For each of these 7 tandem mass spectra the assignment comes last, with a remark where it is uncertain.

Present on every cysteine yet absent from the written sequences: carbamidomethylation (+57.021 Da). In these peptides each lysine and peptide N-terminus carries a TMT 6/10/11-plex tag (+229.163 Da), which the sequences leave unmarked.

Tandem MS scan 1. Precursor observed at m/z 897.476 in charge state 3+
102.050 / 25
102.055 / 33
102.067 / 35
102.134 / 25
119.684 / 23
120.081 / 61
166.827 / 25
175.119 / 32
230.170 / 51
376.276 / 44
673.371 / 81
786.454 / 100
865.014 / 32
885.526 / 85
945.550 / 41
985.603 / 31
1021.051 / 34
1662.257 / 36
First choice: unidentified

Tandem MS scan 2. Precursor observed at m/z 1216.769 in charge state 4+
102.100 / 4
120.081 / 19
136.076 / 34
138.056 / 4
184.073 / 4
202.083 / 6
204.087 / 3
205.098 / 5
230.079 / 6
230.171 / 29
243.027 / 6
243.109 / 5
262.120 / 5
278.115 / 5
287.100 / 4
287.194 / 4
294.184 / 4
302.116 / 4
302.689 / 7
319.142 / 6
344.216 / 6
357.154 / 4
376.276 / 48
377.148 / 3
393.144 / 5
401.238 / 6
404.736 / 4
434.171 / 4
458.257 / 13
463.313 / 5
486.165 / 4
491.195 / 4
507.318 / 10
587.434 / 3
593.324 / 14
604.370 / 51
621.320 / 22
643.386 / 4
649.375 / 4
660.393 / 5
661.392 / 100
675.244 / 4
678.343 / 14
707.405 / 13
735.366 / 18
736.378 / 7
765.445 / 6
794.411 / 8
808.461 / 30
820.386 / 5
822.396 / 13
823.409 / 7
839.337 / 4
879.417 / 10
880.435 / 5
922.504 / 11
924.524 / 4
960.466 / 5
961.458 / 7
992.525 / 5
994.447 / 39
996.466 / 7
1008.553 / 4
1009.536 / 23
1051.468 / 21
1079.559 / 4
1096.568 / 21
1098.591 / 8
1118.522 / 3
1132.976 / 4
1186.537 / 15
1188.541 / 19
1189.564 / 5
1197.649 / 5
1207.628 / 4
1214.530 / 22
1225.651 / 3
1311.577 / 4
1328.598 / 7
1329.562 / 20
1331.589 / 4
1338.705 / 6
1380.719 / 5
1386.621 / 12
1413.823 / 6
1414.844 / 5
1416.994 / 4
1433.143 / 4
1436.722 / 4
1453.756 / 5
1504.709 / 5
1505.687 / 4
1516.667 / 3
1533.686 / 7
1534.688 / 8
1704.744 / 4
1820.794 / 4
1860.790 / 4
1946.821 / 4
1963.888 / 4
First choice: no reliable match

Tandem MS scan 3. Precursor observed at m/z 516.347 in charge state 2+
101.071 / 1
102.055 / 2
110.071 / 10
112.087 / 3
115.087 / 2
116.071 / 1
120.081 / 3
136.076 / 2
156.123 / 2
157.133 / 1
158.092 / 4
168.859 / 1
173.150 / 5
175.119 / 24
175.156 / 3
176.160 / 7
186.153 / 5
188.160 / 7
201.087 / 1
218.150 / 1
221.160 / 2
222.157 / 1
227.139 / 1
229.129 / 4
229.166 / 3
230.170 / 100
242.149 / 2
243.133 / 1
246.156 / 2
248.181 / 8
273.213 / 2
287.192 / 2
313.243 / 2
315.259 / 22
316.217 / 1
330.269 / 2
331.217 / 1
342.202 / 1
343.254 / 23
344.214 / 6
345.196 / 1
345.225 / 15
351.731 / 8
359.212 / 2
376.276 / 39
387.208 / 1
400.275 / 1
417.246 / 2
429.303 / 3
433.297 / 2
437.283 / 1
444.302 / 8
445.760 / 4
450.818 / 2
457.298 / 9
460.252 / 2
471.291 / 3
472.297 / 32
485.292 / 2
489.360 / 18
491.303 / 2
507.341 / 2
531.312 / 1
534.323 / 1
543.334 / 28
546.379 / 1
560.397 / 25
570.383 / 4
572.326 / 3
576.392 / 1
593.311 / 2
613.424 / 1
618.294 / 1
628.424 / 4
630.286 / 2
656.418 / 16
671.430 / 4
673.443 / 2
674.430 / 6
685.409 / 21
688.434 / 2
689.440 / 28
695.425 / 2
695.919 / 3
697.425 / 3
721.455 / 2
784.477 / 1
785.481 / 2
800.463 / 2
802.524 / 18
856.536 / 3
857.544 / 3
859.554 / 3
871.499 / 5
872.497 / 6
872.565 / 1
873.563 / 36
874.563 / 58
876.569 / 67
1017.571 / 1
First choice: no confident match

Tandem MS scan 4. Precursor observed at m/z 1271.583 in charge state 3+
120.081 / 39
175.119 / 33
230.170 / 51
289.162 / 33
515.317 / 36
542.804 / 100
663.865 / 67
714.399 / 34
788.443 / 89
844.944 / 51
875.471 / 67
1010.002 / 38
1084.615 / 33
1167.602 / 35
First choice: unknown

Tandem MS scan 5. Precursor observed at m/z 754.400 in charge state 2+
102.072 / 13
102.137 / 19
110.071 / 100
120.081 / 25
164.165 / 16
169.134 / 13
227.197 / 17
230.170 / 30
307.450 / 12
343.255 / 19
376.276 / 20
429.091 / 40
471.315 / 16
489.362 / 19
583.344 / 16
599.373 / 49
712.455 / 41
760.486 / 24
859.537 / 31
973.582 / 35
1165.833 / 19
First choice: unassigned

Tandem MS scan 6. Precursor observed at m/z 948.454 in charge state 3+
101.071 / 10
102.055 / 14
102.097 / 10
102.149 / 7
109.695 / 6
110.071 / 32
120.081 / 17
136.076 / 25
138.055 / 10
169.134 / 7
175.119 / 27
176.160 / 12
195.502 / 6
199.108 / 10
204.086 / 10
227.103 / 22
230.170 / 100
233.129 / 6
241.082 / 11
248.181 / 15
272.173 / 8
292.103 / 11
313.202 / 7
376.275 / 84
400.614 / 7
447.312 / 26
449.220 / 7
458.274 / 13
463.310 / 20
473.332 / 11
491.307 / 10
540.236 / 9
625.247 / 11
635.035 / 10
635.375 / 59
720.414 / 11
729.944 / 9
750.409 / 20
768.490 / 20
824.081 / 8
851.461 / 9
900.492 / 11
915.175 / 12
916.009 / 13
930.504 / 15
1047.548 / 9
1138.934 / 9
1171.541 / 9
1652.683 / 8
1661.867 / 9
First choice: no reliable match

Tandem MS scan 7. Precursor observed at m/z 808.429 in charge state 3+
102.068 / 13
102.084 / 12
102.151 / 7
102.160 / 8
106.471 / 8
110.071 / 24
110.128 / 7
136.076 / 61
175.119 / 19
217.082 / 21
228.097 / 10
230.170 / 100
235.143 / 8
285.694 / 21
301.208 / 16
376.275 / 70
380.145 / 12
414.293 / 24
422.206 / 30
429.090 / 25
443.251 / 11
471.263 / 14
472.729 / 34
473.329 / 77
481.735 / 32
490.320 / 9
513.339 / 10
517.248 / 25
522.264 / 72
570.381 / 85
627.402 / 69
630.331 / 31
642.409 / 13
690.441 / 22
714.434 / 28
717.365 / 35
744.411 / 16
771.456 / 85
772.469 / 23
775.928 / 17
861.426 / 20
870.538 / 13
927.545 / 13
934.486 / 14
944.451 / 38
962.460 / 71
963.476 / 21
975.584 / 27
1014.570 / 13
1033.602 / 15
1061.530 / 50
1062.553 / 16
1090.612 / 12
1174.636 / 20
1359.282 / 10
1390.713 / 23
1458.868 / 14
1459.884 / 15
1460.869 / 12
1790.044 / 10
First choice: no confident match

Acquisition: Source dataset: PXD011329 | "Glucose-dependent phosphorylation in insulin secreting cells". Material from Rattus norvegicus was analysed. Enzyme: trypsin. Data were collected on LTQ Orbitrap Elite.